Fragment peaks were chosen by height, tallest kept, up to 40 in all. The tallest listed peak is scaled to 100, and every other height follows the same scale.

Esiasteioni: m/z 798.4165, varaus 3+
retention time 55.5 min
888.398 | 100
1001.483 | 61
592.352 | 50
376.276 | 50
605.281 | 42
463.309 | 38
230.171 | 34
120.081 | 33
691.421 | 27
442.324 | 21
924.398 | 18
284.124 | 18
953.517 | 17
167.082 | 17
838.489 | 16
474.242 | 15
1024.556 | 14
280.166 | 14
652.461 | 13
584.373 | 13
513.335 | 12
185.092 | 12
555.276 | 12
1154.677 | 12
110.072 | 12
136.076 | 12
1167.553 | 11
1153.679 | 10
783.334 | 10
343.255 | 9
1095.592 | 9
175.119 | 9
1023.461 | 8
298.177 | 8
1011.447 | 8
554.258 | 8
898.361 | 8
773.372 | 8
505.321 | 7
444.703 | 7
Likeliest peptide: [+229.1629]-DEMPADLPSLAADFVESK[+229.1629], probability 99%
Modifications: a TMT 6/10/11-plex tag on the N-terminus and a TMT 6/10/11-plex tag on K18; Backbone bonds with an ion: 13 of 17; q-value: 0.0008; Source protein: Albumin (ALB, P02768); Position in protein: 320-337; Observed mass: 2392.228 Da; Specificity: one end was not made by the enzyme
Assigned peaks: {"120.081": "immonium F", "167.082": "PS-H2O internal", "185.092": "PS internal", "230.171": "whole tag", "280.166": "LPS-H2O internal", "284.124": "PAD internal", "298.177": "LPS internal", "376.276": "y1+", "463.309": "y2+", "474.242": "b2+", "555.276": "PSLAAD internal", "592.352": "y3+", "605.281": "b3+", "691.421": "y4+", "773.372": "b5+", "838.489": "y5+", "888.398": "b6+", "953.517": "y6+", "1001.483": "b7+", "1024.556": "y7+", "1095.592": "y8+", "1167.553": "b9-H2O+"}

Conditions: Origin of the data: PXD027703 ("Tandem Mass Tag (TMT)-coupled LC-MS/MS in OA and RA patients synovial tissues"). Species: Homo sapiens. Digestion: trypsin. The peptide ions were fragmented by HCD; the mass spectrometer was Q Exactive.